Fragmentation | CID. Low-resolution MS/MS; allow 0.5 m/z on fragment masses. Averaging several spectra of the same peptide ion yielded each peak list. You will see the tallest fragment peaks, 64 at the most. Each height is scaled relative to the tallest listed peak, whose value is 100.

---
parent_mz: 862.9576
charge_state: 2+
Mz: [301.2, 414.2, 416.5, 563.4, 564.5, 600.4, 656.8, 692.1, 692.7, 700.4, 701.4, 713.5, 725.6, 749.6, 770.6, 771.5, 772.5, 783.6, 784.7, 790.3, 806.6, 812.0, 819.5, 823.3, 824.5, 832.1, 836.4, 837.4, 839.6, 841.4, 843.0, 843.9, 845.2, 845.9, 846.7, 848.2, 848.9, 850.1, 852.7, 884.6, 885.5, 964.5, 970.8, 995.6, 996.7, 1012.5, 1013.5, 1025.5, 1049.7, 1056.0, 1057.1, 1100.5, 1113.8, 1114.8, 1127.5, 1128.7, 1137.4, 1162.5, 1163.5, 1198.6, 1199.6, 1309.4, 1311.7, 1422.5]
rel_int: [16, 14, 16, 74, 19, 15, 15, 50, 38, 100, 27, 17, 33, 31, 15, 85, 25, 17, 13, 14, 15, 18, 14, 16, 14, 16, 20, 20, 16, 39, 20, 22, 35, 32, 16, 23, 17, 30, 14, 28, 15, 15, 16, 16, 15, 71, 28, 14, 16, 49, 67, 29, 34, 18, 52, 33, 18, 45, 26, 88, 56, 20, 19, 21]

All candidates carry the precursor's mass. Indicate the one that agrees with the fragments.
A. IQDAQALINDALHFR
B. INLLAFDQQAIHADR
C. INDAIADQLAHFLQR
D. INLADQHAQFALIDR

INDAIADQLAHFLQR (C).

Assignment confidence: secure
Peak identities:
b4	414.2
y3	416.5
y4	563.4
y4 13C	564.5
y12^2+	692.1
y5	700.4
y5 13C	701.4
b7	713.5
y13^2+	749.6
y6	771.5
y6 13C	772.5
y14^2+	806.6
b8-H2O	823.3
b8	841.4
y7	884.6
y7 13C	885.5
y8-NH3	995.6
y8	1012.5
y8 13C	1013.5
b10	1025.5
y9	1127.5
y9 13C	1128.7
b11	1162.5
b11 13C	1163.5
y10	1198.6
y10 13C	1199.6
y11	1311.7